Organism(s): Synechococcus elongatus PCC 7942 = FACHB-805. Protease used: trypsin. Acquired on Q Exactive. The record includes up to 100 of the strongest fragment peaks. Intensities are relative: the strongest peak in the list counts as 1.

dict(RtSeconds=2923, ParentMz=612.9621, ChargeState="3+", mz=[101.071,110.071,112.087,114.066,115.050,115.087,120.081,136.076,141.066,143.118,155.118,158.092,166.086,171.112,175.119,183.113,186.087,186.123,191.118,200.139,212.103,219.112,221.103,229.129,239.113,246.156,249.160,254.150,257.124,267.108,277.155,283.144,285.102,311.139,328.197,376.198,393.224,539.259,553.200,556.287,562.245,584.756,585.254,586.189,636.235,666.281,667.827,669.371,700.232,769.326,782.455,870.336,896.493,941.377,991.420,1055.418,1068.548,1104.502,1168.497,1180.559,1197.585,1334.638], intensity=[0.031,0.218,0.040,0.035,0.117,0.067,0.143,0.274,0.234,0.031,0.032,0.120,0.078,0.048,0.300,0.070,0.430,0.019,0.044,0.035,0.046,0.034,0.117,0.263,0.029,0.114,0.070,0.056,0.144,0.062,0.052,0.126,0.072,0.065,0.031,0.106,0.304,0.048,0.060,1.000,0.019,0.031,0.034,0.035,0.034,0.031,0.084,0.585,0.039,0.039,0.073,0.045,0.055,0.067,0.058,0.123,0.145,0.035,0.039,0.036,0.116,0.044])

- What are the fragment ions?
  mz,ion
175.12,y1 +R
246.16,y2 +A
393.22,y3 +F
556.29,y4 +Y
669.37,y5 +L
782.46,y6 +L
896.49,y7 +N
1068.55,y9 +GD
1197.59,y10 +E
1334.64,y11 +H
667.83,y11(2+)
115.05,b2 +GG
186.09,b3 +A
257.12,b4 +A
769.33,b8
941.38,b10 +GD
1055.42,b11 +N
1168.50,b12 +L
584.76,b12(2+)
229.13,y2-NH3
376.20,y3-NH3
539.26,y4-NH3
1180.56,y10-NH3
239.11,b4-H2O
991.42,b11-CH4SO
1104.50,b12-CH4SO
158.09,a3
143.12,int(AV-CO)
171.11,int(AV)
191.12,int(FA-CO)
219.11,int(FA)
249.16,int(LY-CO)
267.11,int(HE)
277.16,int(LY)
283.14,int(YF-CO)
285.10,int(M(ox)H)
311.14,int(YF)
110.07,imm(H)
112.09,imm(R-NH3)
120.08,imm(F)
136.08,imm(Y)
585.25,b12(2+) 13C

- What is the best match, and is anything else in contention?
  {"GGAAVM(ox)HEGDNLLYFAR": "99%"}